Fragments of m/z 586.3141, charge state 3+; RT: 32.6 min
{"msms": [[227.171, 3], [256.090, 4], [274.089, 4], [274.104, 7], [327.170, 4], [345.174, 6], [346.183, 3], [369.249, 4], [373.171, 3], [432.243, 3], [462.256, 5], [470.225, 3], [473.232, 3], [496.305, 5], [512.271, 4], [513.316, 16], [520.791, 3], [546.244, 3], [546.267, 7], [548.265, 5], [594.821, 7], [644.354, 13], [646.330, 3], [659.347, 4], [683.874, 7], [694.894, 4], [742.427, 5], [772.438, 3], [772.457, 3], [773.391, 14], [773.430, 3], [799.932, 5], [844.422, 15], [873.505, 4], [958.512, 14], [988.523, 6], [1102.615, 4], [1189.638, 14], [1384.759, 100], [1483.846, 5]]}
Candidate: ASDVPVSIDTMKPAVAR - 99%
Share of listed intensity explained: 59%
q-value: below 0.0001
Protein: Dihydropteroate synthase (CCNA_03332, A0A0H3CCU6)
Location: 80-96
Protein's organism: Caulobacter vibrioides
Precursor neutral mass: 1755.920 Da
Fragment assignments:
mz,ion
256.090,b3-H2O
274.104,b3
373.171,b4
470.225,b5
512.271,int. PVSID
513.316,y5
594.821,y11^2
644.354,y12^2
683.874,y13-H2O^2
742.427,y14^2
772.457,y7
799.932,y15^2
873.505,y8
988.523,y9
1384.759,y13
1483.846,y14

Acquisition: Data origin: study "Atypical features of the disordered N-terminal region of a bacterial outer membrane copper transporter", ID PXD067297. The sample is from Caulobacter vibrioides NA1000. Experimental condition: strain: NA1000; medium: PYE. The protease used was trypsin. Instrument | timsTOF Pro.